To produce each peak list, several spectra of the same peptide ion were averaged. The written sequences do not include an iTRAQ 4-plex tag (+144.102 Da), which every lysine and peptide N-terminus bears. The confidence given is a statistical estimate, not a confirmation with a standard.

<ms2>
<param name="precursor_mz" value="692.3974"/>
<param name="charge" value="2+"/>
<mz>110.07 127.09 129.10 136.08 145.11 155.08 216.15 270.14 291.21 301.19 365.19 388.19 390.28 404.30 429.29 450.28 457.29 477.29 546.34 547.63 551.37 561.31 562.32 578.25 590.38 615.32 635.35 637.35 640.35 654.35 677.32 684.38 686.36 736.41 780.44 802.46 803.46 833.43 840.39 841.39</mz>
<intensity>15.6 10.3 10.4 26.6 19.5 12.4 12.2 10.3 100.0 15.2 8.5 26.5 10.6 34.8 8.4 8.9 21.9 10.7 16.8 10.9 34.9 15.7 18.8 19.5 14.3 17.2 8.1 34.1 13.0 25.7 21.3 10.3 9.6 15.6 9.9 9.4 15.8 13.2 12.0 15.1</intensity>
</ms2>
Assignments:
mz,ion
291.21,y1 +K
404.30,y2 +I
551.37,y3 +F
780.44,y5 +ND
216.15,b1 +A
457.29,b3 +IQ
833.43,b6 +FND
429.29,a3
145.11,whole tag
First choice: AIQFNDFIK
Assignment confidence: secure
Mods: only the fixed ones; Monoisotopic mass: 1382.7802 Da; Residues the ladder does not order: I2-Q3, N5-D6

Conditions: The sample was obtained from Plasmodium falciparum. The fragments were produced by HCD.